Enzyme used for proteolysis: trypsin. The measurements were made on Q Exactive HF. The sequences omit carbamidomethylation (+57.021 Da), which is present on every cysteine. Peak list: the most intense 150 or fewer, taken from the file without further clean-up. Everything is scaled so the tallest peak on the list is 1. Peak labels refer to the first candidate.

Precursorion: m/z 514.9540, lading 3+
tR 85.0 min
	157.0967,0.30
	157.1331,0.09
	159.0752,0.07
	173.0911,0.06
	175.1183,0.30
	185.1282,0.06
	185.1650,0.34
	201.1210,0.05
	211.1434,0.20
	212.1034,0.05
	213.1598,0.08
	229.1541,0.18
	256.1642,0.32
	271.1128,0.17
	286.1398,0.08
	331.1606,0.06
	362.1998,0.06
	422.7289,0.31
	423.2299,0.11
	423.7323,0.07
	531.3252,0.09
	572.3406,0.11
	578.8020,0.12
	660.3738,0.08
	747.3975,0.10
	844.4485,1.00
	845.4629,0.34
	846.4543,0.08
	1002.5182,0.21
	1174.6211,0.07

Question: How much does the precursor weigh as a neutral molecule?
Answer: Computed: 1541.840 Da. Method: (m/z − 1.00728) × 3.

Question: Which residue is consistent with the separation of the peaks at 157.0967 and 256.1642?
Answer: The interval measures 99.0675 and matches valine (V), residue mass 99.0684.

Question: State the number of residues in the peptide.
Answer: It has 15 residues.

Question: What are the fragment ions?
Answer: y1 +R 175.1183, y4 +LKD 531.3252, y6 +SE 747.3975, y7 +P 844.4485, y7++ 422.7289, y9 +GT 1002.5182, b2 +GV 157.0967, b3 +V 256.1642, y11-H2O++ 578.8020, int. IA-CO 157.1331, int. TG 159.0752, int. AT 173.0911, int. IA 185.1282, int. VI-CO 185.1650, int. VI 213.1598, int. TPS 286.1398, int. ATGT 331.1606, y7++ isotope 423.2299, y7++ 2nd isotope 423.7323

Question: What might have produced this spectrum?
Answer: GVVIATGTPSELKDR [secure]

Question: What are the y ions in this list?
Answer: y1, y4, y6, y7 and y9.

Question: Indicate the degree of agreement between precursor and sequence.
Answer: With a calculated m/z of 514.9544, the error comes to -0.7 ppm.

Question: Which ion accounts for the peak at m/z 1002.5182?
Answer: m/z: 1002.5182 | Ion: y9 | Description: the last 9 residues (GTPSELKDR), charge 1+